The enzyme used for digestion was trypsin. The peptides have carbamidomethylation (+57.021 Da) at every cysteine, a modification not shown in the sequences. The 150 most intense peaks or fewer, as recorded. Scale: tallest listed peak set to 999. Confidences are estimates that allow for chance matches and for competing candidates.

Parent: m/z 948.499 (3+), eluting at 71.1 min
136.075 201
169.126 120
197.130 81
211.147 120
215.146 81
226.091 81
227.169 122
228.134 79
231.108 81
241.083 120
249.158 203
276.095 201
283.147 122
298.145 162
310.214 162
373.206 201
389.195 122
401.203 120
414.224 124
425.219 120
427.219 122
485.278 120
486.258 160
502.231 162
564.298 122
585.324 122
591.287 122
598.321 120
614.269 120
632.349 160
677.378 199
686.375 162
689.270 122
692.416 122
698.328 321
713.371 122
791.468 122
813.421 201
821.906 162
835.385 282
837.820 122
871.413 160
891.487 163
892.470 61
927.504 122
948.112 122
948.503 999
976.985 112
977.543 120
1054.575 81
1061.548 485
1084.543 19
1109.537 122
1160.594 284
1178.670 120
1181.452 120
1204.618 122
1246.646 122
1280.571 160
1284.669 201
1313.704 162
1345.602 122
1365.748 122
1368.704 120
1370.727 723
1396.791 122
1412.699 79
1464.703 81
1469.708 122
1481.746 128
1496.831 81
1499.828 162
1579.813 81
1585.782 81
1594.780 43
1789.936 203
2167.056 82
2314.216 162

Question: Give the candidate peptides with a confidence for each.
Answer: IYGPVFTLYFGSQPIVILHGYEAMK
Confidence: secure, 99%

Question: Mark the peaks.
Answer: Y immonium 136.075 | y4-NH3²⁺ 231.108 | a2 249.158 | PIV internal 310.214 | b6 677.378 | y6 698.328 | y15-NH3²⁺ 813.421 | y15²⁺ 821.906 | y7 835.385 | b8 891.487 | precursor³⁺ 948.503 | y17²⁺ 976.985 | b9 1054.575 | y9 1061.548 | y10 1160.594 | y22-H2O²⁺ 1246.646 | y24²⁺ 1365.748 | y12 1370.727 | y13-NH3 1481.746 | y14 1585.782 | y16 1789.936 | y19 2167.056 | y20 2314.216

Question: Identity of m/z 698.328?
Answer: m/z 698.328 is y6: the last 6 residues (GYEAMK), charge 1+.

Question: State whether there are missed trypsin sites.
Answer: No missed sites.

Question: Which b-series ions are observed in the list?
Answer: b6, b8 and b9.